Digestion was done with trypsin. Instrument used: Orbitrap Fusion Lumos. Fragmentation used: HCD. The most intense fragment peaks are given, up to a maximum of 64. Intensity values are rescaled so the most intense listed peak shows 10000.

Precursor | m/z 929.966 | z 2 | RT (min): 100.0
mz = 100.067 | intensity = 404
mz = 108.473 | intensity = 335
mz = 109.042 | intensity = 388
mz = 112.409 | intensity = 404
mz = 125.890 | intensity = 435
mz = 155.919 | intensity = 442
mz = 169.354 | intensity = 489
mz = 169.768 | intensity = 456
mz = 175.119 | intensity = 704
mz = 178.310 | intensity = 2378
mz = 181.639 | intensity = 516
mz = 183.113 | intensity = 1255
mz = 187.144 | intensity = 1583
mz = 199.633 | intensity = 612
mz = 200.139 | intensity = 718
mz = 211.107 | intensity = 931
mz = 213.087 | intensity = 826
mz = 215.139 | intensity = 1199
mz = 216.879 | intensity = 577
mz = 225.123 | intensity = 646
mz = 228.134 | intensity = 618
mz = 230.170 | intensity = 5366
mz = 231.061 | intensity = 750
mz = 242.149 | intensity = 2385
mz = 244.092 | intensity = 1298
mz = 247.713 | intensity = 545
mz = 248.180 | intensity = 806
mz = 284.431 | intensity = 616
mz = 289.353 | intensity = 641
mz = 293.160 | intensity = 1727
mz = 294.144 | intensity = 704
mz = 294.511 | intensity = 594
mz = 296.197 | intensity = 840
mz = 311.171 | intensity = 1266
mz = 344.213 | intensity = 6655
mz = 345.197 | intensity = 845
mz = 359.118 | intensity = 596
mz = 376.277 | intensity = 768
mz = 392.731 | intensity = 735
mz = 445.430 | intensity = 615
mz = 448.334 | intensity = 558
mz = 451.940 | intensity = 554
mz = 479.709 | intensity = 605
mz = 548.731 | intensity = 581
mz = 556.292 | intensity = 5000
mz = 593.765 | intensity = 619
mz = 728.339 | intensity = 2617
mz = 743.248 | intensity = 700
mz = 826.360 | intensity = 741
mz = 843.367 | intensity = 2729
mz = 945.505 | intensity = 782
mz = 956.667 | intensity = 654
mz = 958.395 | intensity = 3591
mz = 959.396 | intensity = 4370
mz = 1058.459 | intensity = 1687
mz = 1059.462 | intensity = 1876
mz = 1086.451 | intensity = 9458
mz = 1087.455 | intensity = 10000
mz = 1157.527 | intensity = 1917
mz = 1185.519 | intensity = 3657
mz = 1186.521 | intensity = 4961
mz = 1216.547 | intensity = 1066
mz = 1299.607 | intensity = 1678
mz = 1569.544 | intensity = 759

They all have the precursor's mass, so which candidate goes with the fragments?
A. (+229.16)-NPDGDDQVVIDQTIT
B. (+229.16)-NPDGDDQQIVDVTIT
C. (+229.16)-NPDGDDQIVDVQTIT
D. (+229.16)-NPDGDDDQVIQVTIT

The answer is D.

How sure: 99%
Matched peaks: 215.139 is y2-H2O, 230.170 is cleaved tag, 344.213 is b1, 359.118 is internal DDQ, 556.292 is b3, 728.339 is b5, 843.367 is b6, 958.395 is b7, 1058.459 is a8, 1059.462 is a8 iso1, 1086.451 is b8, 1087.455 is b8 iso1, 1157.527 is a9, 1185.519 is b9, 1186.521 is b9 iso1